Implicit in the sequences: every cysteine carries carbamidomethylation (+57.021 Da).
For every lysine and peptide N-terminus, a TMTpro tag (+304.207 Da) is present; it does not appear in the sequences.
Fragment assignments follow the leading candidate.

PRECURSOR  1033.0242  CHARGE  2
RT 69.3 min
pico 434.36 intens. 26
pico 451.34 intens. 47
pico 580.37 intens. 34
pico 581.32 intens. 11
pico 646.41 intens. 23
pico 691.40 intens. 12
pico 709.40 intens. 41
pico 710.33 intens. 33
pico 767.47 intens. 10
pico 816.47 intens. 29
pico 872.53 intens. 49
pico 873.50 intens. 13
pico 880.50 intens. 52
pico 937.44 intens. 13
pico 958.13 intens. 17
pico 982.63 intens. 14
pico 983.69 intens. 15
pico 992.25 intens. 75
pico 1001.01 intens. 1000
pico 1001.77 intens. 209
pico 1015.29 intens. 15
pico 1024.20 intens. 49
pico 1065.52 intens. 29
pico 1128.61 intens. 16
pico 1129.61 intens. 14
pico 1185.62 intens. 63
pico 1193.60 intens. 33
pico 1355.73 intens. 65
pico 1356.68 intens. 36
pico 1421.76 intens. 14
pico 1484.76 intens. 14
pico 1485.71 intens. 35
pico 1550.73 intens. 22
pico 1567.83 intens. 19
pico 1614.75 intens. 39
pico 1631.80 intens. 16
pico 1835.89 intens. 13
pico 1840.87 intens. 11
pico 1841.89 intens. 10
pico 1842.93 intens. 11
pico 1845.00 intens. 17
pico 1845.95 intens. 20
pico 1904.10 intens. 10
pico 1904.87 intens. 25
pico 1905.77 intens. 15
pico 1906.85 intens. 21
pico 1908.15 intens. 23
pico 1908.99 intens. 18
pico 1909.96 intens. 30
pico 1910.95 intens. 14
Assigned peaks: y1 = 451.34, y2 = 580.37, y3 = 709.40, b3 = 710.33, y11²⁺ = 816.47, y4 = 872.53, y4 13C = 873.50, b5 = 880.50, b6 = 937.44, precursor-H2O²⁺ = 1024.20, b7 = 1065.52, y7 = 1185.62, b8 = 1193.60, y9 = 1355.73, b9 = 1356.68, b10 = 1485.71
Proposed peptide: EM(ox)EGLGQQYEEK, secure
Modified residues: oxidation on M2 | Monoisotopic mass: 2064.0331 Da | Precursor mass error: +0.4 ppm | Intensity explained: 25% | Cleavages seen: 9 of 11 | From protein: Myosin-11 (Fragments) (Myh11, Q63862) | Residues: 755-766 | Organism: Rattus norvegicus | Neutral mass: 2064.034 Da

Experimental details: In terms of species, the sample is from Rattus norvegicus. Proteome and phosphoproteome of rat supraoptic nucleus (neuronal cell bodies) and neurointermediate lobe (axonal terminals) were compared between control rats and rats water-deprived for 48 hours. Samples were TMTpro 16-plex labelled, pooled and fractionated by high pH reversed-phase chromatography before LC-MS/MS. Experimental condition: strain: Sprague Dawley; material: supraoptic nucleus (neuronal cell bodies); group: treatments mixed within TMT plex: control and 48 h water deprivation; fraction: 13. The proteins had been digested by trypsin. Fragmentation by CID; spectra measured on Orbitrap Fusion Lumos. Fragment tolerance: 0.5 m/z.